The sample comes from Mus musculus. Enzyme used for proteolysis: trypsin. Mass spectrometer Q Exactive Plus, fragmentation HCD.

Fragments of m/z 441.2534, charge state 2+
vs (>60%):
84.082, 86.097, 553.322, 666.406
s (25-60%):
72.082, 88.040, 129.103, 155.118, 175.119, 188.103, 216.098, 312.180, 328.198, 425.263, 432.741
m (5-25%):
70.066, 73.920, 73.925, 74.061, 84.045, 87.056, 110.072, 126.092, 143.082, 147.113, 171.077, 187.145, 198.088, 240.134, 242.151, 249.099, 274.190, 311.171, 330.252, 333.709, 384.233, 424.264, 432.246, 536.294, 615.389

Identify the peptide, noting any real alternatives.
NTLQLHR
ID confidence: 99%

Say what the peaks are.
74.061 [Imm-T] | 84.045 [Imm-Q-NH3] | 86.097 [Imm-L/I] | 87.056 [a1] | 110.072 [Imm-H] | 175.119 [y1] | 188.103 [a2] | 198.088 [b2-H2O] | 216.098 [b2] | 242.151 [LQ internal] | 311.171 [b3-H2O] | 312.180 [y2] | 333.709 [y5^2] | 384.233 [y6^2] | 425.263 [y3] | 432.246 [p-H2O^2] | 432.741 [p-NH3^2] | 536.294 [y4-NH3] | 553.322 [y4] | 666.406 [y5]